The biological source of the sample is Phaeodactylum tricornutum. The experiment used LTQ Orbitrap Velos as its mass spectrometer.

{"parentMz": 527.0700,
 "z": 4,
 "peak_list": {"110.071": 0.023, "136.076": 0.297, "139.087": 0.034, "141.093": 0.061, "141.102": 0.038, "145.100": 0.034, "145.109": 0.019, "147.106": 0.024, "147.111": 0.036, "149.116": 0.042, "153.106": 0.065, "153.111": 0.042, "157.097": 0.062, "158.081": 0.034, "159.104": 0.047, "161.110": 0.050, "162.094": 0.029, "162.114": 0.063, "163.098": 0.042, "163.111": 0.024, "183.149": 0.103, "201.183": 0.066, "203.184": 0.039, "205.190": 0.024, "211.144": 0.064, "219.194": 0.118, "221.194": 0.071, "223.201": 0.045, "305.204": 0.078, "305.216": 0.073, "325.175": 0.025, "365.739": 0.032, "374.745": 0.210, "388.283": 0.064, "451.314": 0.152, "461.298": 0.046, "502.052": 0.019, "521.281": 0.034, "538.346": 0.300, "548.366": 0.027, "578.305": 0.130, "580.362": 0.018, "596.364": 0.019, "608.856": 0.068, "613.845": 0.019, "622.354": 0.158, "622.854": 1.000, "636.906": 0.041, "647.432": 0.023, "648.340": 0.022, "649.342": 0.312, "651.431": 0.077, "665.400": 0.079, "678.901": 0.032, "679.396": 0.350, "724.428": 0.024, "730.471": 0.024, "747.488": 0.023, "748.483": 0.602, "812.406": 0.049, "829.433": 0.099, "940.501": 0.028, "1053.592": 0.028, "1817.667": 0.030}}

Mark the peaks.
Y immonium (136.076) | internal IP-CO (183.149) | internal IP (211.144) | cleaved tag (305.216) | y4-H2O++ (365.739) | y4++ (374.745) | y1+ (451.314) | b2+ (521.281) | y2+ (538.346) | b3+ (578.305) | internal YK[iTRAQ8plex] (596.364) | b6-H2O++ (613.845) | b6++ (622.854) | y6++ (647.432) | b4+ (649.342) | y3+ (651.431) | b7++ (679.396) | internal GAYK[iTRAQ8plex] (724.428) | y4-H2O+ (730.471) | y4+ (748.483) | b5+ (812.406)

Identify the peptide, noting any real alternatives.
1. [iTRAQ8plex]-SEGAYK[iTRAQ8plex]IPLSK[iTRAQ8plex] - 99%

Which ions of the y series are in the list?
y1, y2, y3, y4 and y6.

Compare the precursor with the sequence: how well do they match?
The calculated value is m/z 527.0738, and the resulting error is -7.2 ppm.

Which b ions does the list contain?
b2, b3, b4, b5, b6 and b7.

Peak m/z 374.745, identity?
Peak m/z 374.745 -> y4++: the last 4 residues (PLSK), charge 2+.